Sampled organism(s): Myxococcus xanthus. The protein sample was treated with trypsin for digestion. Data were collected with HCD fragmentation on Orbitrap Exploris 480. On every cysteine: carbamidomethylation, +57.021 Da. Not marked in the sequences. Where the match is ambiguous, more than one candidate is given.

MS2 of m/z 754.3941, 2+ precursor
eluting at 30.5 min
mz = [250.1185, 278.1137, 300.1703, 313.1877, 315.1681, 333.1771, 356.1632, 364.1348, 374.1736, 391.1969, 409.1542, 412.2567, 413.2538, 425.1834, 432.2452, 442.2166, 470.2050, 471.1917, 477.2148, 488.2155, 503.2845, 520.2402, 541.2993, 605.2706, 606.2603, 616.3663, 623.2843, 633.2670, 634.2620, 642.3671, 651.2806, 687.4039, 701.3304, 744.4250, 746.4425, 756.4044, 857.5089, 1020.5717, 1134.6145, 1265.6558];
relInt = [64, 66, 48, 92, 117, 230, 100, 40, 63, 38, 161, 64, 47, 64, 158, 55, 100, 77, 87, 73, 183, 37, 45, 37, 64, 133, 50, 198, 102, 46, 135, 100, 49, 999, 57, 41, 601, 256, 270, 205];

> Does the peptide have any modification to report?
None to report.

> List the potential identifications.
EIMNYIGALAVEGK [99%]

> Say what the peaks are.
250.1185 is int NY-CO, 278.1137 is int NY, 313.1877 is int GALA, 315.1681 is y3-H2O+, 333.1771 is y3+, 356.1632 is b3-H2O+, 374.1736 is b3+, 391.1969 is int NYI, 409.1542 is int MNY, 432.2452 is y4+, 470.2050 is b4-H2O+, 471.1917 is b4-NH3+, 488.2155 is b4+, 503.2845 is y5+, 616.3663 is y6+, 623.2843 is a5+, 633.2670 is b5-H2O+, 651.2806 is b5+, 687.4039 is y7+, 744.4250 is y8+, 857.5089 is y9+, 1020.5717 is y10+, 1134.6145 is y11+, 1265.6558 is y12+

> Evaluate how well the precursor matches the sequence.
Using the theoretical m/z of 754.3949, one obtains an error of -1.0 ppm.

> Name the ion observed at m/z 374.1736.
The signal at m/z 374.1736 is annotated b3+: the first 3 residues (EIM), charge 1+.

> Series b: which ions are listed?
b3, b4 and b5.

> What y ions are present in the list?
y3, y4, y5, y6, y7, y8, y9, y10, y11 and y12.